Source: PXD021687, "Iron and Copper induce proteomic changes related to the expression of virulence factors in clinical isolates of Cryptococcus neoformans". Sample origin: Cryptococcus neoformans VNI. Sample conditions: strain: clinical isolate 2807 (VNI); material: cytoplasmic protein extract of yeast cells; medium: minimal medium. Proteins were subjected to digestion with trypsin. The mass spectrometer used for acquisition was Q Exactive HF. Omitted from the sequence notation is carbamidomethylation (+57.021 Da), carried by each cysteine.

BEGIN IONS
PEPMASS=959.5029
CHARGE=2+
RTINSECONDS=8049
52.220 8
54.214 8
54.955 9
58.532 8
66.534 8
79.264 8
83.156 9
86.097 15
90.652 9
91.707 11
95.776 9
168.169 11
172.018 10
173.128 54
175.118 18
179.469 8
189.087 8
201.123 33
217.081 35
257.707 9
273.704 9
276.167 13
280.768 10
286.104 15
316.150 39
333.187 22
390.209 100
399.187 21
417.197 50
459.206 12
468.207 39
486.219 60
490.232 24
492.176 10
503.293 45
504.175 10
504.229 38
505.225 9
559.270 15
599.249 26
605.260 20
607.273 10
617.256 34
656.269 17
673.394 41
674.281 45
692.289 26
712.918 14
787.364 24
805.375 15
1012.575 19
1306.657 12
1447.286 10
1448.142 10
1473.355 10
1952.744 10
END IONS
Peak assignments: 175.12: y1, 276.17: y2, 333.19: y3, 390.21: y4, 503.29: y5, 673.39: y7, 1012.58: y10, 201.12: b2, 316.15: b3, 417.20: b4, 504.23: b5, 692.29: b7, 805.38: b8, 399.19: b4-H2O, 486.22: b5-H2O, 617.26: b6-H2O, 674.28: b7-H2O, 787.36: b8-H2O, 173.13: a2, 189.09: internal-TS, 217.08: internal-DT, 86.10: immonium L/I
Putative peptide: SIDTSMGLTPLEGLLGGTR - secure
Modified residues: none; Molecular formula: C81H140N22O29S; Calculated mass: 1916.9877 Da; Backbone bonds with an ion: 13 of 18; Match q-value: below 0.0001; Source protein: Probable acetate kinase (CNAG_06432, J9W3A6); Residues: 235-253; Protein's organism: Cryptococcus neoformans; Neutral mass: 1916.991 Da; Order not shown by the fragments: S1-I2, M6-G7, P10-E12, G13-L14